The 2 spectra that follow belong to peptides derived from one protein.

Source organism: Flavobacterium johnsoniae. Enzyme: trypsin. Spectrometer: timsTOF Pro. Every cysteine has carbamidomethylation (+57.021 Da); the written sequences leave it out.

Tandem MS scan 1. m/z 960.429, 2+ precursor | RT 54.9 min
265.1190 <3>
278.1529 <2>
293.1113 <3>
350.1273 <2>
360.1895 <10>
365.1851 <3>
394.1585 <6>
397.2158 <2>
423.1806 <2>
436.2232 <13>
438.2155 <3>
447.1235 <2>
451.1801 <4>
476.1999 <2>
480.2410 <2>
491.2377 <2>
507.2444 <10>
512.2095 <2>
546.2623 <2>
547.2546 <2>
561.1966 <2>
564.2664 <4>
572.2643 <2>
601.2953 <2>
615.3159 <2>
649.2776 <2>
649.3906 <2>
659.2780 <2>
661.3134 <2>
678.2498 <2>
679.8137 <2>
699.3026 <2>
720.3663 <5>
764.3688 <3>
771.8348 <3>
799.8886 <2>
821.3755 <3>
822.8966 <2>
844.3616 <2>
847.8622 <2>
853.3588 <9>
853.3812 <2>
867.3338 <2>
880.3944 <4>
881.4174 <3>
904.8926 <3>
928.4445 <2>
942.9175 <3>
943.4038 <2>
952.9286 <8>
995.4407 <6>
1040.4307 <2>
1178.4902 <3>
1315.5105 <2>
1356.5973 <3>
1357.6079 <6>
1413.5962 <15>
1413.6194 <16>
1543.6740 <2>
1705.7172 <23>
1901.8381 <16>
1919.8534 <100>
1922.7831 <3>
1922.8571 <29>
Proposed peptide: ITYEGPTYDCNGIASMK (99%)
Peak assignments: [(278.1529, "y2"), (360.1895, "b3-H2O"), (365.1851, "y3"), (394.1585, "internal TYE"), (436.2232, "y4"), (451.1801, "internal TYEG"), (507.2444, "b4"), (546.2623, "b5-H2O"), (564.2664, "b5"), (661.3134, "b6"), (720.3663, "y7"), (771.8348, "y14++"), (844.3616, "y15-H2O++"), (853.3588, "y15++"), (880.3944, "y8"), (995.4407, "y9"), (1356.5973, "y12"), (1413.6194, "y13"), (1705.7172, "y15"), (1919.8534, "precursor")]

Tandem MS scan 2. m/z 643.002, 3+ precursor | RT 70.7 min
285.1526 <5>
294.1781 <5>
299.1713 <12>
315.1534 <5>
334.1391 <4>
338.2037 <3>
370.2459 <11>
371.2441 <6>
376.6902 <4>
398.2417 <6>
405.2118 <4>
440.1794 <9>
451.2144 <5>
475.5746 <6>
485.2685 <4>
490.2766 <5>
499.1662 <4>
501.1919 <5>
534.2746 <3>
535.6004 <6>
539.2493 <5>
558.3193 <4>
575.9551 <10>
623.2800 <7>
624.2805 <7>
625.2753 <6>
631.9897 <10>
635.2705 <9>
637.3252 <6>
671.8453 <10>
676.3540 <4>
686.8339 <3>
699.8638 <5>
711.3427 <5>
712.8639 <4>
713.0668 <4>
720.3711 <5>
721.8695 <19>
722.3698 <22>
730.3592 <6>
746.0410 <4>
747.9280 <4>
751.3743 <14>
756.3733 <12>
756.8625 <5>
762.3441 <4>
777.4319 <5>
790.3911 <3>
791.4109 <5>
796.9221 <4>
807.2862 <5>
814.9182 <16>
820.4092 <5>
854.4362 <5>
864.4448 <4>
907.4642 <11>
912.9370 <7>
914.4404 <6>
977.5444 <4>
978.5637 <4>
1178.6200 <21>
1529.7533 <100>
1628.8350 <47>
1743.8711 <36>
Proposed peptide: LANVSTYSNLLKEDFGR (99%)
Peak assignments: [(299.1713, "b3"), (370.2459, "a4"), (398.2417, "b4"), (485.2685, "b5"), (623.2800, "y5"), (637.3252, "precursor-NH3+++"), (712.8639, "y12-H2O++"), (721.8695, "y12++"), (722.3698, "y12++ isotope"), (751.3743, "y6"), (756.3733, "y13-H2O++"), (756.8625, "y13-NH3++"), (814.9182, "y14++"), (907.4642, "y16++"), (977.5444, "y8"), (1178.6200, "y10"), (1529.7533, "y13"), (1628.8350, "y14")]

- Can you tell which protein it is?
  SprB (sprB, A1E5U5).